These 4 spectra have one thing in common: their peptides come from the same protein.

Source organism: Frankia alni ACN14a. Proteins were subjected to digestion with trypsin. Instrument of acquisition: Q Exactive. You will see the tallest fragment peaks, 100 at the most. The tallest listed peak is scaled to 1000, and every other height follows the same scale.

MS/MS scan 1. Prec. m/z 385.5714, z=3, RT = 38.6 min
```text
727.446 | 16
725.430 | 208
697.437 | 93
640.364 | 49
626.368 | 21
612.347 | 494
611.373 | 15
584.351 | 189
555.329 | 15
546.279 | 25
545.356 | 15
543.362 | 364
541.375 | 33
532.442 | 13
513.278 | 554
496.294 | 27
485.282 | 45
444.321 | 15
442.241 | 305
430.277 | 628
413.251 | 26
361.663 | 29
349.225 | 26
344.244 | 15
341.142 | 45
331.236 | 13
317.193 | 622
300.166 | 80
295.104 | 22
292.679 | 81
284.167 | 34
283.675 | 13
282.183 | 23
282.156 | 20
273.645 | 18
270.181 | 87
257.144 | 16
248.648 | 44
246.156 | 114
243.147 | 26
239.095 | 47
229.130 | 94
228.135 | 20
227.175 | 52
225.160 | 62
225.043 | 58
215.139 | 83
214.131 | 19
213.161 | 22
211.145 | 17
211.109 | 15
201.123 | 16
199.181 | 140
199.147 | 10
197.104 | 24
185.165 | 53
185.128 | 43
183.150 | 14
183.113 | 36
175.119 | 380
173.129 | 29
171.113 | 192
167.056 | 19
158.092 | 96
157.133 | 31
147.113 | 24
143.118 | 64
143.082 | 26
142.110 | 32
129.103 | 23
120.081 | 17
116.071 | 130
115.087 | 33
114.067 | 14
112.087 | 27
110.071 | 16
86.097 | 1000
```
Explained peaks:
Imm-L/I: 86.097
Imm-R-NH3: 112.087
int. AA-CO: 115.087
int. AA: 143.082
int. AV-CO: 143.118
int. IA-CO: 157.133
y_1-NH3: 158.092
int. AV: 171.113
y_1: 175.119
int. IA: 185.128
int. VL-CO: 185.165
b_2-NH3: 197.104
int. LI-CO: 199.181
int. VL: 213.161
b_2: 214.131
int. LI: 227.175
y_2-NH3: 229.130
y_2: 246.156
b_5^2+: 257.144
y_3-NH3: 300.166
y_3: 317.193
y_4-NH3: 413.251
y_4: 430.277
b_4: 442.241
a_5: 485.282
b_5: 513.278
y_5: 543.362
a_6: 584.351
b_6: 612.347
a_7: 697.437
b_7: 725.430
Candidates: {"GRLDAVLIAAR": 0.99}

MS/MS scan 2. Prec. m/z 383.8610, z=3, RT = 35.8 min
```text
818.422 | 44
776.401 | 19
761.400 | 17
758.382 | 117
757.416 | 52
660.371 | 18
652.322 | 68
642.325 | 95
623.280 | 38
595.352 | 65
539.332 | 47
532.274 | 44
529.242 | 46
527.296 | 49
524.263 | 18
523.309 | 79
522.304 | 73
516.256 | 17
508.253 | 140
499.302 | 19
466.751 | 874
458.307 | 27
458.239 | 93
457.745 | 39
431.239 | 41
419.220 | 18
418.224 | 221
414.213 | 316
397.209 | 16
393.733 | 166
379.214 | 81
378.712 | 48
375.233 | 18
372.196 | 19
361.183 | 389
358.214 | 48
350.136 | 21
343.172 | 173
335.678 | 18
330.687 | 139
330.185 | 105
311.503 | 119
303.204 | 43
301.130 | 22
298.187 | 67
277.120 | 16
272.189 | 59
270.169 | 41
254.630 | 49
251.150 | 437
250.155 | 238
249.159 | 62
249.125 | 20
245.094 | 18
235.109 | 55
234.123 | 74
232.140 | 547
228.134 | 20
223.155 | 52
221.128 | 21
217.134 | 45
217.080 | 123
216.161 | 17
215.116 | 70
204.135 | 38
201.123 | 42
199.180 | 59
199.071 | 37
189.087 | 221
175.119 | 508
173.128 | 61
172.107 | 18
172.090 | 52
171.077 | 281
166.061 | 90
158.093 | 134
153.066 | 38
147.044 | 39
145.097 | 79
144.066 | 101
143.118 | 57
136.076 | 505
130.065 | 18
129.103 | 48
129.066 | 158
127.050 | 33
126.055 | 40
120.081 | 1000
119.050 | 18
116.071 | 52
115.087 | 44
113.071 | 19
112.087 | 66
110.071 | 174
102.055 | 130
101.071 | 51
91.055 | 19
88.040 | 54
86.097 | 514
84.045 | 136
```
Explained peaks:
Imm-E-H2O: 84.045
Imm-L/I: 86.097
Imm-D: 88.040
Imm-E: 102.055
Imm-H: 110.071
Imm-R-NH3: 112.087
Imm-F: 120.081
Imm-Y: 136.076
y_1-NH3: 158.093
y_3-H2O^2+: 172.090
y_1: 175.119
y_2-NH3: 215.116
a_2: 223.155
y_2: 232.140
int. FE-CO: 249.125
b_2: 251.150
y_4^2+: 254.630
int. FE: 277.120
int. HY: 301.130
y_3-H2O: 343.172
y_3: 361.183
b_3: 414.213
a_4: 499.302
y_4: 508.253
b_4: 527.296
int. HYID: 529.242
y_5: 623.280
b_5: 642.325
Candidates: {"LHYIDFEGR": 0.99}

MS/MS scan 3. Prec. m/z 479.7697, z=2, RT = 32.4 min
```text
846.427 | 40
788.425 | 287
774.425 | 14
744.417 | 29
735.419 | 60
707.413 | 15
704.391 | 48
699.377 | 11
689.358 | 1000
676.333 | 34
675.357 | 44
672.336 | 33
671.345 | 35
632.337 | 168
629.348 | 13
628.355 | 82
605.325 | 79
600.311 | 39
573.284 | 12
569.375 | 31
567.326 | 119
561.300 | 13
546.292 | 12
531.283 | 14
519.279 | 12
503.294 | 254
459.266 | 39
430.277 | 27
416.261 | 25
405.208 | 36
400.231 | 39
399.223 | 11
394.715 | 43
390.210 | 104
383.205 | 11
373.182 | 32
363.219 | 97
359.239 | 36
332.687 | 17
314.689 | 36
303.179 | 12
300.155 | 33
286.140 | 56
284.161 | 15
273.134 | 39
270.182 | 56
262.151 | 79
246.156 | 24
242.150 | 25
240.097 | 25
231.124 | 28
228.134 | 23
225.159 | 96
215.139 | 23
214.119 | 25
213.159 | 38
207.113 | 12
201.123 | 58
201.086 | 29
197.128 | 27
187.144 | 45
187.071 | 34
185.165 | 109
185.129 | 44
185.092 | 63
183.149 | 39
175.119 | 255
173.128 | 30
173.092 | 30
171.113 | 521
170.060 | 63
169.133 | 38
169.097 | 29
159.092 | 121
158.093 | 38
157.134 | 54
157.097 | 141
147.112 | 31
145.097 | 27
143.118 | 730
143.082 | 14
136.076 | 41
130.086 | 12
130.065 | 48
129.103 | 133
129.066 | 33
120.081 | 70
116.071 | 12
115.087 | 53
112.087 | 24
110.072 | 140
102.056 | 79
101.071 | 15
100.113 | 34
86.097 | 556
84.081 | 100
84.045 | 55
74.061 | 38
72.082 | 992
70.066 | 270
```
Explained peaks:
Imm-V: 72.082
Imm-E-H2O: 84.045
Imm-L/I: 86.097
Imm-Q: 101.071
Imm-E: 102.056
Imm-R-NH3: 112.087
int. VG-CO: 129.103
a_2: 143.118
int. VG: 157.097
y_1-NH3: 158.093
b_2: 171.113
y_1: 175.119
int. LV-CO: 185.165
int. GE: 187.071
int. LV: 213.159
int. LQ: 242.150
y_2: 262.151
b_3: 270.182
int. VGE: 286.140
int. GEL: 300.155
y_3-NH3: 373.182
y_3: 390.210
y_7^2+: 394.715
int. LVGE: 399.223
y_4: 503.294
y_5: 632.337
y_6-H2O: 671.345
y_6-NH3: 672.336
y_6: 689.358
y_7: 788.425
Candidates: {"GLVGELQSR": 0.99}

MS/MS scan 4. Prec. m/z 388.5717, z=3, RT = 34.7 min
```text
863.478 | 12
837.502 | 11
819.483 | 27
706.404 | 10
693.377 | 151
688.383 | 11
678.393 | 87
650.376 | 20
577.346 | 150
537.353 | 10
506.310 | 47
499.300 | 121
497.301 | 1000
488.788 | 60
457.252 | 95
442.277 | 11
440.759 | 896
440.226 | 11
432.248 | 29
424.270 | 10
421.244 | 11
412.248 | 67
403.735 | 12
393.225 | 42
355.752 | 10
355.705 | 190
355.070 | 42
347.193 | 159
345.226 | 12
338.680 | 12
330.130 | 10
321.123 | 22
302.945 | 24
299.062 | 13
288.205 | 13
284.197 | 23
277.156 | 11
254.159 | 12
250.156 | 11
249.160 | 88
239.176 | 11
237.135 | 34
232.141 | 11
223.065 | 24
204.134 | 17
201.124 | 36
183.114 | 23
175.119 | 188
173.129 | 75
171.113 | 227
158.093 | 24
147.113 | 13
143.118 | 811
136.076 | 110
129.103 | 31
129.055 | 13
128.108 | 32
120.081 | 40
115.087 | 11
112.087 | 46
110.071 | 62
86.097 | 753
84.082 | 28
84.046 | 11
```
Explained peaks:
Imm-L/I: 86.097
Imm-R-NH3: 112.087
a_2: 143.118
y_1-NH3: 158.093
b_2: 171.113
y_1: 175.119
int. PR: 254.159
b_3: 284.197
b_7-H2O^2+: 345.226
y_6-NH3^2+: 347.193
y_6^2+: 355.705
y_7-NH3^2+: 403.735
y_7^2+: 412.248
int. GLPR: 424.270
y_8-NH3^2+: 432.248
y_4-NH3: 440.226
y_8^2+: 440.759
y_4: 457.252
y_9-NH3^2+: 488.788
y_9^2+: 497.301
y_6-NH3: 693.377
y_8-NH3: 863.478
Candidates: {"GLLGLPRPANR": 0.99}
Probable second peptide in the scan: VTALFAR [z=2] - b_2 201.124, y_3 393.225, y_4 506.310, y_5 577.346, y_6 678.393

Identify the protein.
FMNH2-utilizing oxygenase (FRAAL4885, Q0RG63).

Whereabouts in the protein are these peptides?
GRLDAVLIAAR (90-100), LHYIDFEGR (218-226), GLVGELQSR (375-383), GLLGLPRPANR (397-407).

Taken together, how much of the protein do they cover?
40 of the 420 residues, or 10%.